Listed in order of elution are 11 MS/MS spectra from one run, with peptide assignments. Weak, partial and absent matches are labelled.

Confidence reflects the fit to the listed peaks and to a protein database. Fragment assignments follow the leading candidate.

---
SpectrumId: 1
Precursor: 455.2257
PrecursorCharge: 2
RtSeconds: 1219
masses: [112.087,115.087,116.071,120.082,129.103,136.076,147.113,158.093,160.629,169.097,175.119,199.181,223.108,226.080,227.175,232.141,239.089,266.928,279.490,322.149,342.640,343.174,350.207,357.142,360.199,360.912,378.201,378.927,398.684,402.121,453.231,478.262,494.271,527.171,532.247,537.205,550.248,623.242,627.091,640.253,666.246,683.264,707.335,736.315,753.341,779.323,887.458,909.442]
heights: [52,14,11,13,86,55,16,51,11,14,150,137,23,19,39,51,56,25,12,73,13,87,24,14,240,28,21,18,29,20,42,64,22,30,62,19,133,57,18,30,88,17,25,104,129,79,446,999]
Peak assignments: 175.119: y1 +R, 232.141: y2 +G, 360.199: y3 +Q, 532.247: y5 +GD, 398.684: y7++ +LE[Cation:Na], 227.175: b2 +IL, 378.201: b3 +E[Cation:Na], 550.248: b5 +GD, 158.093: y1-NH3, 343.174: y3-NH3, 666.246: y6-NH3, 779.323: y7-NH3, 199.181: a2, 350.207: a3, 909.442: precursor, 112.087: Imm-R-NH3
Assignment: ILEGDQGR, carrying a sodium ion in place of a proton (+21.982 Da) at an undetermined site
Estimated probability: 0.90
Precursor neutral mass: 908.437 Da

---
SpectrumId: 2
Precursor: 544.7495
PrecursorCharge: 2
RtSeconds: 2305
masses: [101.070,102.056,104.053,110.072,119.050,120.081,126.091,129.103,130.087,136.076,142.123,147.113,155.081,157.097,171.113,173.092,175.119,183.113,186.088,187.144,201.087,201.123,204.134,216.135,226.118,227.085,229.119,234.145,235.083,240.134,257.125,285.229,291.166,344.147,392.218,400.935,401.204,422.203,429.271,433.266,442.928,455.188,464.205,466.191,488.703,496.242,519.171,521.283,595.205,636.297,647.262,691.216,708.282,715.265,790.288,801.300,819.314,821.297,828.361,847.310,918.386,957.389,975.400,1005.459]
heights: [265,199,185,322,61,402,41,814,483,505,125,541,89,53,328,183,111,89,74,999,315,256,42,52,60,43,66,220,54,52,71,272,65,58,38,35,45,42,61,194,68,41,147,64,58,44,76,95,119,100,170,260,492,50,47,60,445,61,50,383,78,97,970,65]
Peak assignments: 147.113: y1 +K, 234.145: y2 +S, 496.242: y4 +DF, 647.262: y5 +E[Cation:Na], 819.314: y7 +GD, 918.386: y8 +V, 975.400: y9 +G, 171.113: b2 +LG, 708.282: b7, 129.103: y1-H2O, 130.087: y1-NH3, 216.135: y2-H2O, 801.300: y7-H2O, 957.389: y9-H2O, 120.081: Imm-F
Assignment: LGVGDEDFSK, carrying a sodium ion in place of a proton (+21.982 Da) at an undetermined site
Estimated probability: 0.90
Precursor neutral mass: 1087.484 Da

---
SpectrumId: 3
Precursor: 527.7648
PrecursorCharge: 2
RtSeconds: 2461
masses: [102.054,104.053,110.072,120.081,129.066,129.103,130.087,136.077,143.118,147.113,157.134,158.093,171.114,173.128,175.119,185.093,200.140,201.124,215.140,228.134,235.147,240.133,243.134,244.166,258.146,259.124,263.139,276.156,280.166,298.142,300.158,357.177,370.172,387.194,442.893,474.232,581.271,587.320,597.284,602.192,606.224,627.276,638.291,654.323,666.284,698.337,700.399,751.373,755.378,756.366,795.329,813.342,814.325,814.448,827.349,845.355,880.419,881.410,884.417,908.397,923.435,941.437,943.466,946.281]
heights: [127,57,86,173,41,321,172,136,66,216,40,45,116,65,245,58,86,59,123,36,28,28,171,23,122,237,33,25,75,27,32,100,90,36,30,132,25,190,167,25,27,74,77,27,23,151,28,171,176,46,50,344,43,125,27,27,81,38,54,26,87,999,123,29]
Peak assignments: 147.113: y1 +K, 298.142: y2 +E[Cation:Na], 654.323: y5 +GWI, 755.378: y6 +T, 884.417: y7 +E, 941.437: y8 +G, 171.114: b2 +IG, 300.158: b3 +E, 908.397: b8, 129.103: y1-H2O, 130.087: y1-NH3, 923.435: y8-H2O, 143.118: a2, 880.419: a8, 102.054: Imm-E
Assignment: IGETGWIEK plus a sodium ion in place of a proton (+21.982 Da), site not determined
Estimated probability: 0.80
Alternatives: LGETGWIEK and a sodium ion in place of a proton (+21.982 Da), position not fixed by the fragments (0.10)
Precursor neutral mass: 1053.515 Da

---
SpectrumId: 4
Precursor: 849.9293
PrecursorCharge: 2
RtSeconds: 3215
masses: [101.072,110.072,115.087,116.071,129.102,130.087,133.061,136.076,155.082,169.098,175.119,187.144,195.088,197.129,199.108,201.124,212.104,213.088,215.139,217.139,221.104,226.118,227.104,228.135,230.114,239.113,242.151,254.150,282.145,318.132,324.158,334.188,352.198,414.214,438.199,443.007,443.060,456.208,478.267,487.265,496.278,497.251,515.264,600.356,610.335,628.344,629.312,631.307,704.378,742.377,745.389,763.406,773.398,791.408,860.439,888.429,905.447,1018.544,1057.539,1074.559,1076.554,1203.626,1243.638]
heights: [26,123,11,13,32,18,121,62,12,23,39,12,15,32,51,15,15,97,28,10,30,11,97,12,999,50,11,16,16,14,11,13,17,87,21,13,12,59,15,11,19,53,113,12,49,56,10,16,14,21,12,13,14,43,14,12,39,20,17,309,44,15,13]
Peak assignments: 133.061: y1 +N, 230.114: y2 +P, 456.208: y4 +PE, 414.214: b3 +YLH, 515.264: b4 +T, 628.344: b5 +L, 791.408: b6 +Y, 905.447: b7 +N, 1018.544: b8 +L, 1243.638: b11 +GPA, 212.104: y2-H2O, 213.088: y2-NH3, 438.199: y4-H2O, 497.251: b4-H2O, 610.335: b5-H2O, 773.398: b6-H2O, 888.429: b7-NH3, 1057.539: b9-H2O, 487.265: a4, 155.082: internal GP, 169.098: internal PA, 187.144: internal TL-CO, 197.129: internal TL-H2O, 199.108: internal PE-CO, 215.139: internal TL, 221.104: internal HT-H2O, 226.118: internal GPA, 227.104: internal PE, 228.135: internal NL, 239.113: internal HT, 334.188: internal LHT-H2O, 352.198: internal LHT, 110.072: Imm-H, 136.076: Imm-Y
Assignment: YLHTLYNLGPAPEPN
Estimated probability: 0.99
Share of listed intensity explained: 75%
Precursor neutral mass: 1697.844 Da
Specificity: one end was not made by the enzyme
Order taken from the database: Y1-H3, G9-A11, P12-E13

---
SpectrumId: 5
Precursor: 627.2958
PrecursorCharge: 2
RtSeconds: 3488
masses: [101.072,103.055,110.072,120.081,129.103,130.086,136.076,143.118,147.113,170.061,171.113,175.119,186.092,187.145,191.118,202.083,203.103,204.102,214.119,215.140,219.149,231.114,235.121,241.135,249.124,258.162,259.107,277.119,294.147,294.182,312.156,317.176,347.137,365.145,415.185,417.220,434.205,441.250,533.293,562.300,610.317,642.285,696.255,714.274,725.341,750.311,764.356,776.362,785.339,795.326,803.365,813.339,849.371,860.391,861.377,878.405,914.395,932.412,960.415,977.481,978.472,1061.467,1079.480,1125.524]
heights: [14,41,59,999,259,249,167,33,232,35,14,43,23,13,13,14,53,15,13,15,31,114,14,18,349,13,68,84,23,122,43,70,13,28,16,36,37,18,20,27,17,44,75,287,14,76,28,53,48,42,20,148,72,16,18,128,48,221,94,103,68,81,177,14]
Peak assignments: 147.113: y1 +K, 294.182: y2 +F, 441.250: y3 +F, 764.356: y6 +SD[Cation:Na]V, 878.405: y7 +N, 977.481: y8 +V, 277.119: b2 +EF, 714.274: b6, 813.339: b7 +V, 960.415: b8 +F, 129.103: y1-H2O, 130.086: y1-NH3, 860.391: y7-H2O, 861.377: y7-NH3, 259.107: b2-H2O, 696.255: b6-H2O, 795.326: b7-H2O, 249.124: a2, 932.412: a8, 202.083: internal NS, 214.119: internal VN, 120.081: Imm-F
Assignment: EFVNSDVFFK with a sodium ion in place of a proton (+21.982 Da) (unlocalised)
Estimated probability: 0.90
Precursor neutral mass: 1252.577 Da

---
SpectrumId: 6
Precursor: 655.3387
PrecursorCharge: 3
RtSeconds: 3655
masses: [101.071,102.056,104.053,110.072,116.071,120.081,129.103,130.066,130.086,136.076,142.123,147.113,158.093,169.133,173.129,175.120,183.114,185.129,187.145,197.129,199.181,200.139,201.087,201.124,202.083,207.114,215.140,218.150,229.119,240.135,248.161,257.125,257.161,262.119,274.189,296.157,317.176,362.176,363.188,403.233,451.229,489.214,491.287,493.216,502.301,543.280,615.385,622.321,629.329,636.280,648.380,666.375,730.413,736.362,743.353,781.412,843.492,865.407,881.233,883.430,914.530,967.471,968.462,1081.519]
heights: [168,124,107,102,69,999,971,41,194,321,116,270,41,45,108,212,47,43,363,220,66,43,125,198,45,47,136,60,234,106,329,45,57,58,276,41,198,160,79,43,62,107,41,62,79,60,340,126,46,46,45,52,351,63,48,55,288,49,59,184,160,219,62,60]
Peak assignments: 175.120: y1 +R, 274.189: y2 +V, 403.233: y3 +E, 502.301: y4 +V, 615.385: y5 +I, 730.413: y6 +D, 843.492: y7 +L, 914.530: y8 +A, 215.140: b2 +LT, 362.176: b3 +M[Oxidation], 493.216: b4 +M, 158.093: y1-NH3, 257.161: y2-NH3, 197.129: b2-H2O, 187.145: a2, 101.071: Imm-Q, 102.056: Imm-E, 104.053: Imm-M
Assignment: LTM[Oxidation]MLNSNQALDIVEVR as its M+1 isotope
Estimated probability: 0.75
Alternatives: LTMM[Oxidation]LNSNQALDIVEVR as its M+1 isotope (0.10); LTM[Oxidation]MLN[Deamidated]SNQALDIVEVR (0.05); LTM[Oxidation]MLNSN[Deamidated]QALDIVEVR (0.05)
Precursor neutral mass: 1962.994 Da (M+1 peak)

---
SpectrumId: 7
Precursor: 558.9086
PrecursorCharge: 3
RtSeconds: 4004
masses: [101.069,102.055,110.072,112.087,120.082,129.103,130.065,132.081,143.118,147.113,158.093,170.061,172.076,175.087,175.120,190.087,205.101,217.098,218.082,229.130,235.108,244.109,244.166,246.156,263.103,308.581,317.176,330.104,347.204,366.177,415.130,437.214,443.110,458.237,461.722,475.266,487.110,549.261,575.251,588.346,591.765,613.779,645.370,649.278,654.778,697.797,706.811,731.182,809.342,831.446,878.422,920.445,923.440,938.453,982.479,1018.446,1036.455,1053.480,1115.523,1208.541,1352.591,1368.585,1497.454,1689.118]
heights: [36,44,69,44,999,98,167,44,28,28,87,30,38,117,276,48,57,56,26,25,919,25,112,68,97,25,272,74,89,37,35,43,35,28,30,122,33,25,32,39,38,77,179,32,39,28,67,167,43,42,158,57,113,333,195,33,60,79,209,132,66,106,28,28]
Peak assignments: 175.120: y1 +R, 246.156: y2 +A, 347.204: y3 +T, 475.266: y4 +Q, 588.346: y5 +I, 645.370: y6 +G, 831.446: y7 +W, 549.261: y9++ +D[Cation:Ca]I, 613.779: y10++ +E, 706.811: y12++ +AD, 263.103: b2 +DF, 731.182: b6, 158.093: y1-NH3, 229.130: y2-NH3, 458.237: y4-NH3, 1208.541: y10-H2O, 697.797: y12-H2O++, 235.108: a2, 244.109: internal WG, 102.055: Imm-E, 112.087: Imm-R-NH3, 120.082: Imm-F
Assignment: DFADEDIWGIQTAR, carrying a calcium ion in place of two protons (+37.947 Da) at an undetermined site
Estimated probability: 0.90
Precursor neutral mass: 1673.704 Da

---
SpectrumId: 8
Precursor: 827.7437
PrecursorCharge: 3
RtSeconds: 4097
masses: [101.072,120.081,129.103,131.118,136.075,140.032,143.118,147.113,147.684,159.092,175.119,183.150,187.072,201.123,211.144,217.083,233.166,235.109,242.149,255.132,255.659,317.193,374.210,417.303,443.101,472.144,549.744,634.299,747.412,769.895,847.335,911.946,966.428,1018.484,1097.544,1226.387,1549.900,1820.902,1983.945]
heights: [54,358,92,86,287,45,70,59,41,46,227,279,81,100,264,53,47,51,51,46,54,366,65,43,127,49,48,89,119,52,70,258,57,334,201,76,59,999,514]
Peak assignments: 175.119: y1 +R, 317.193: y3 +AA, 634.299: y6 +AMD, 1018.484: y11, 1820.902: y19, 1983.945: y20 +Y, 1097.544: y22++ +PL, 187.072: b2 +AD, 966.428: b9, 183.150: internal PL-CO, 211.144: internal PL, 217.083: internal DT, 374.210: internal PLY, 136.075: Imm-Y
Assignment: ADTPLYPADTIAVIGGGNVAMDAAR and a sodium ion in place of a proton (+21.982 Da), position not fixed by the fragments
Estimated probability: 0.40
Alternatives: anything else (0.60)
Precursor neutral mass: 2480.209 Da

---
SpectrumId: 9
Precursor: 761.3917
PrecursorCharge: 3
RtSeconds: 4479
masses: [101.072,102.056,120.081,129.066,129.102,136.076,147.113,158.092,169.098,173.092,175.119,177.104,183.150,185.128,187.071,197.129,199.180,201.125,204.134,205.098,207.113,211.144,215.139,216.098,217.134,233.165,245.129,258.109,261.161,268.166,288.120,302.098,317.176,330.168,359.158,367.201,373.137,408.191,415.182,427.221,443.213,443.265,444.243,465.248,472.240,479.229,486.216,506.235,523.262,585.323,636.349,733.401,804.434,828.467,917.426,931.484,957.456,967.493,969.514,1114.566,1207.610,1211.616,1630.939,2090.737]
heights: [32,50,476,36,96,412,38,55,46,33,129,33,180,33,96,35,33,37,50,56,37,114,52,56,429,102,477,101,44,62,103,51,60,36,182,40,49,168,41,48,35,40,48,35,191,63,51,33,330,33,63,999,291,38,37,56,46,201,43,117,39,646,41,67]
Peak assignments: 175.119: y1 +R, 523.262: y5, 636.349: y6 +I, 733.401: y7 +P, 367.201: y7++, 804.434: y8 +A, 967.493: y9 +Y, 1114.566: y10 +F, 1211.616: y11 +P, 215.139: b2 +IT, 330.168: b3 +D, 472.240: b5 +AA, 585.323: b6 +I, 957.456: b10, 158.092: y1-NH3, 506.235: y5-NH3, 197.129: b2-H2O, 444.243: a5, 169.098: internal AP, 177.104: internal GF-CO, 183.150: internal LP-CO, 185.128: internal AI, 187.071: internal DA, 205.098: internal GF, 211.144: internal LP, 217.134: internal PF-CO, 245.129: internal PF, 258.109: internal DAA, 268.166: internal PIG, 288.120: internal TDA, 302.098: internal GED, 359.158: internal TDAA, 373.137: internal GEDA, 408.191: internal PFY, 415.182: internal IGED, 479.229: internal PFYA, 102.056: Imm-E, 120.081: Imm-F, 136.076: Imm-Y
Assignment: ITDAAIGEDALPFYAPIGFSGR as its M+1 isotope
Estimated probability: 0.99
Share of listed intensity explained: 85%
Precursor neutral mass: 2281.153 Da (M+1 peak)
Order taken from the database: I1-T2, G7-A10, G18-G21

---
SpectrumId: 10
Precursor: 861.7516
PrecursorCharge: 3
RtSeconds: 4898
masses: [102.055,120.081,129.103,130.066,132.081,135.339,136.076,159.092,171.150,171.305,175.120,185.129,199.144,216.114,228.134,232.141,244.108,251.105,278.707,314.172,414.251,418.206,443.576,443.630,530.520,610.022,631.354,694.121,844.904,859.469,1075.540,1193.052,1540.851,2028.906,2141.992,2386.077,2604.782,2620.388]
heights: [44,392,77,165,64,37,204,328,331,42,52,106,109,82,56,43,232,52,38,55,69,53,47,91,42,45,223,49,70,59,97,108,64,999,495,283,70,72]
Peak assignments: 175.120: y1 +R, 232.141: y2 +G, 631.354: y6, 859.469: y8 +LD, 1075.540: y10 +SE, 2028.906: y19, 2141.992: y20 +L, 1193.052: y22++ +GW, 199.144: b2 +VV, 171.150: a2, 216.114: internal GW-CO, 228.134: internal NL, 244.108: internal GW, 102.055: Imm-E, 120.081: Imm-F, 159.092: Imm-W
Assignment: VVGWLPEDESAGFVSELDNLTAGR plus a sodium ion in place of a proton (+21.982 Da), site not determined
Estimated probability: 0.40
Alternatives: anything else (0.60)
Precursor neutral mass: 2582.233 Da

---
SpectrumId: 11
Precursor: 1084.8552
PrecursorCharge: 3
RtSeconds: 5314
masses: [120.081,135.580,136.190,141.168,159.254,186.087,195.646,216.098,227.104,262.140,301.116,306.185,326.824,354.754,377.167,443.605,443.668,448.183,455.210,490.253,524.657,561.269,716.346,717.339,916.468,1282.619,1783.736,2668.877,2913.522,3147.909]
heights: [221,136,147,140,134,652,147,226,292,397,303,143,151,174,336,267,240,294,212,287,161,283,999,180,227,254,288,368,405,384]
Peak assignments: 262.140: y2 +DK, 377.167: y3 +N[Deamidated], 490.253: y4 +L, 716.346: y6 +PE, 916.468: y8 +VT, 186.087: b2 +NA, 301.116: b3 +D, 448.183: b4 +F, 561.269: b5 +I, 216.098: internal NT, 227.104: internal PE, 120.081: Imm-F
Assignment: NADFIAVGEDIANTAFTNELTEVTPELN[Deamidated]DK
Estimated probability: 0.90
Share of listed intensity explained: 53%
Precursor neutral mass: 3251.544 Da
Order taken from the database: N1-A2, A6-E22, V23-T24, P25-E26, D29-K30

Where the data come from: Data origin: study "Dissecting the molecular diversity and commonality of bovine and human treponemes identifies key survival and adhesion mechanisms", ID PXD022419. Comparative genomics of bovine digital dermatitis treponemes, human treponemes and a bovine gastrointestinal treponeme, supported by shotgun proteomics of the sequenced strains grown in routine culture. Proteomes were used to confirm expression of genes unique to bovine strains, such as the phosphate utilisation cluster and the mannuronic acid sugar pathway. Sample details: material: cell pellet. Proteins were proteolysed with trypsin. Which instrument? Q Exactive.